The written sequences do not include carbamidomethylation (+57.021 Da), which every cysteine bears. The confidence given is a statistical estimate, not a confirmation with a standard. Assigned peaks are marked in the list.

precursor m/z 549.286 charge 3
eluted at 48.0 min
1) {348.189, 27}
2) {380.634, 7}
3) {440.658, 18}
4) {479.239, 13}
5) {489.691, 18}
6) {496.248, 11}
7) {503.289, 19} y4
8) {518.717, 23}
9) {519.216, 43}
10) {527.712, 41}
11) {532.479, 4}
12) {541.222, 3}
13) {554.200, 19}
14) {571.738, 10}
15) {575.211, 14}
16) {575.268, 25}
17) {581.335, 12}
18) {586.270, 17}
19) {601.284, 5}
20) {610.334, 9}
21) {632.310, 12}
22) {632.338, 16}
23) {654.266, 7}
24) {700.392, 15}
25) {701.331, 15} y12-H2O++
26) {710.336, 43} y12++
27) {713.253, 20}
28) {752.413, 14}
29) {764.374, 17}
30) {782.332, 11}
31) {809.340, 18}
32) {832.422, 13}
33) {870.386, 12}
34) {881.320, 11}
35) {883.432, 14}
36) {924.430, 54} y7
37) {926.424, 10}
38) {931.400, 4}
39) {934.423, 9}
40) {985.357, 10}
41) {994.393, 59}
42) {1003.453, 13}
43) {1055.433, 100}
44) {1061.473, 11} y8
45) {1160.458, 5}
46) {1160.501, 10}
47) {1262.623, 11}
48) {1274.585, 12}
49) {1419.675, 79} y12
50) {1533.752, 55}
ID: IISAISHYEENELK (probable)
Backbone bonds with an ion: 4 of 13 | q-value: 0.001 | Precursor neutral mass: 1644.836 Da

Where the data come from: Species: Flavobacterium johnsoniae. The study asks what the TamA-like lipoprotein TamL does in the Bacteroidota Flavobacterium johnsoniae, using an IPTG-controlled TamL depletion strain. Cells were grown with IPTG (TamL expressed) or without it (TamL depleted), and outer membrane fractions and outer membrane vesicles were compared by label-free proteomics, with lipidomics and pull-downs as further analyses. Experimental condition: medium: CYE medium. The proteins had been digested by trypsin. Spectrometer: timsTOF Pro.